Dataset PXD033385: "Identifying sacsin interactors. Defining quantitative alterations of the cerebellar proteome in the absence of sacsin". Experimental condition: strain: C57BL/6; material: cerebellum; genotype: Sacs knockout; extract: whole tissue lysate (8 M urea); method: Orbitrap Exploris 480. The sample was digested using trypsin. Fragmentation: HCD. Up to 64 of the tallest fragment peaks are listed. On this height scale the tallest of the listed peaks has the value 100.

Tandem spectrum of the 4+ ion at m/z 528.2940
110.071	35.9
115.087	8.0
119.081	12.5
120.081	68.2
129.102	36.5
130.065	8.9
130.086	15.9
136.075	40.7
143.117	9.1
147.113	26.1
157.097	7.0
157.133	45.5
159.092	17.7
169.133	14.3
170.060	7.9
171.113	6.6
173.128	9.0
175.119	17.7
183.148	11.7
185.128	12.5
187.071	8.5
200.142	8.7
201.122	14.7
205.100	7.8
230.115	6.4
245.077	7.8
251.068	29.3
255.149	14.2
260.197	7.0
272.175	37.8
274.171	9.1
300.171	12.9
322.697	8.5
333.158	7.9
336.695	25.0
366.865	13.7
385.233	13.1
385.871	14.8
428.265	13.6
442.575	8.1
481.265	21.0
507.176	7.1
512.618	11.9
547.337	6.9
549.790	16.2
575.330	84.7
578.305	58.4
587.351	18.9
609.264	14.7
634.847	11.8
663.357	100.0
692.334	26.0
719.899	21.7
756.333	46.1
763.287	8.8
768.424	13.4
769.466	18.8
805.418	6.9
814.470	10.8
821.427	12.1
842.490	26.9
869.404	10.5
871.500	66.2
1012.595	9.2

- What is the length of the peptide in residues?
  A total of 19 residues.

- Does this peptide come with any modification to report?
  Modifications to report: none.

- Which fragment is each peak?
  175.119,y1
272.175,y2
481.265,y8 2+
549.790,y9 2+
366.865,y9 3+
578.305,y10 2+
385.871,y10 3+
634.847,y11 2+
663.357,y12 2+
442.575,y12 3+
719.899,y13 2+
768.424,y14 2+
512.618,y14 3+
428.265,b4
575.330,b5
336.695,b6 2+
842.490,b8
1012.595,b10
255.149,y2-NH3
547.337,a5
143.117,int(LG-CO)
157.133,int(AL-CO)
171.113,int(LG)
185.128,int(AL)
110.071,Imm-H
120.081,Imm-F
136.075,Imm-Y

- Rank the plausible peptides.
  SRALFPLGLGHAAEYVRPR
Match confidence: 0.90

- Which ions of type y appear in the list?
  y1, y2, y8, y9, y10, y11, y12, y13 and y14.